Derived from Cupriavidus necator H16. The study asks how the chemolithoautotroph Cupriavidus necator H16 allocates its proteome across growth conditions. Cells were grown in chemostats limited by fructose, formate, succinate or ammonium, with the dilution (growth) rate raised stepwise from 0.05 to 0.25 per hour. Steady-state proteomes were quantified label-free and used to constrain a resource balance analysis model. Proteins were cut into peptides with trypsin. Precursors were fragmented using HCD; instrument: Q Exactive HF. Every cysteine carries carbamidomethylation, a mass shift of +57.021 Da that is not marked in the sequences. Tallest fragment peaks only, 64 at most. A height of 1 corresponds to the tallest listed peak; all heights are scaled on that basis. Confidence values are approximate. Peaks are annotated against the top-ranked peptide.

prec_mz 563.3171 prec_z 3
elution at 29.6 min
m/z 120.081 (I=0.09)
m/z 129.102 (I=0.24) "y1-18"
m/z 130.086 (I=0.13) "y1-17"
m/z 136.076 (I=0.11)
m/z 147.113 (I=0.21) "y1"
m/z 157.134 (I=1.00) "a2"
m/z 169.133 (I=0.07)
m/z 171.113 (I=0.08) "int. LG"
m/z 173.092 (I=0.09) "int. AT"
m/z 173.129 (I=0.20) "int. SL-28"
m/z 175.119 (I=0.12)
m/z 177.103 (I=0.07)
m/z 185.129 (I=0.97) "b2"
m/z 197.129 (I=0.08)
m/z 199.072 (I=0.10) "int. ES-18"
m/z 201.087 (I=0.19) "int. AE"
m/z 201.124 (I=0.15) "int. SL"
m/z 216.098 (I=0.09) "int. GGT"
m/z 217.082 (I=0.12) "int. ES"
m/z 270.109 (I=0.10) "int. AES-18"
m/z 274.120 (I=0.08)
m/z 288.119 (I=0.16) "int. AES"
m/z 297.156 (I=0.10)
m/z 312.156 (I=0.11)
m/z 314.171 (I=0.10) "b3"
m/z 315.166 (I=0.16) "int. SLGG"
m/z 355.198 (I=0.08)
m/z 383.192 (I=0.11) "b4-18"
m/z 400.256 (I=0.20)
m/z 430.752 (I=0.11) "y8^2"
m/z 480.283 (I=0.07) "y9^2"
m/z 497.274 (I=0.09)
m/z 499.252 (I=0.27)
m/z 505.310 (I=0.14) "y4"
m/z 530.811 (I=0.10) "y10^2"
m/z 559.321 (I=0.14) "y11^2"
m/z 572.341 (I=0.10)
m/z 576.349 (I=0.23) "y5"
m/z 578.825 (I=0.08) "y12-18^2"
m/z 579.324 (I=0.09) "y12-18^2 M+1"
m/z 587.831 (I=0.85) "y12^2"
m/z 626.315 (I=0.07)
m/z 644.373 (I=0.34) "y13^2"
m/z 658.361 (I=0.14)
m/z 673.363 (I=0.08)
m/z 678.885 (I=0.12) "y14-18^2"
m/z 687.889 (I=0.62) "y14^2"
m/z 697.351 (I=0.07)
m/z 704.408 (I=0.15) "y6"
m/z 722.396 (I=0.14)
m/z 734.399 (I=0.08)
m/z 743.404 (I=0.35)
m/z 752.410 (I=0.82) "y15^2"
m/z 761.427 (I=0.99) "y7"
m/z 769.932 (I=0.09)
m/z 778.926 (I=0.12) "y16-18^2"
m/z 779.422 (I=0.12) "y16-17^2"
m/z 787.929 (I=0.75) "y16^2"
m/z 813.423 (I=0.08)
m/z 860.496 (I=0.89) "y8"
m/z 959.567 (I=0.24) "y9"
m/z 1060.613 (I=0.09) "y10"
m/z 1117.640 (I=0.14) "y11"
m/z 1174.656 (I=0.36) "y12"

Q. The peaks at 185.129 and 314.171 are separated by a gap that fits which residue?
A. Observed difference: 129.042. Matching residue: glutamate (E). Residue mass: 129.043.

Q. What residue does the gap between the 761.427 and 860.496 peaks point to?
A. The observed gap, 99.069, agrees with the residue mass of valine (V), 99.068.

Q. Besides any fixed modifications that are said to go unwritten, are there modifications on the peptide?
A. Modifications to report: none.

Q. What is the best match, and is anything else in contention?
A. IAESLGGTVVGQATTRK [0.99]

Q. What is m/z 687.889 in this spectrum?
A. m/z 687.889: y14^2, the last 14 residues (SLGGTVVGQATTRK), charge 2+.

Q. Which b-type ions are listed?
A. b2 and b3.

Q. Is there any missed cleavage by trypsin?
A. 1: after R16.